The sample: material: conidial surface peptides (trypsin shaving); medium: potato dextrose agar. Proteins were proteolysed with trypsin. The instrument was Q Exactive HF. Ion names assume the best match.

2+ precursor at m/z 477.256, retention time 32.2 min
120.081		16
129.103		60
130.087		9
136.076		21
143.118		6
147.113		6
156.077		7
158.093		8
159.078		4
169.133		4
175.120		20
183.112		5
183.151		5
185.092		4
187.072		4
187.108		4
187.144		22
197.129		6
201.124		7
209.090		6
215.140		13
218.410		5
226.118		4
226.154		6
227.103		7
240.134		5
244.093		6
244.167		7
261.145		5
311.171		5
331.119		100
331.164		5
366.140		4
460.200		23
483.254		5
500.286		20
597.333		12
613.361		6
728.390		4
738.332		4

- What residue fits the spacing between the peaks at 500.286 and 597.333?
  The difference is 97.047, which corresponds to proline (P), residue mass 97.053.

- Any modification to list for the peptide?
  Negative.

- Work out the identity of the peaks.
  158.09 y1-NH3; 159.08 a2; 175.12 y1; 187.07 b2; 244.09 b3; 483.25 y4-NH3; 500.29 y4; 597.33 y5

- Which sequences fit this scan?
  ADGIPPEVR
Estimated probability: 95%
Not ruled out: none in contention

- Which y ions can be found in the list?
  y1, y4 and y5.

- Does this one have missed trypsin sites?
  Count: 0.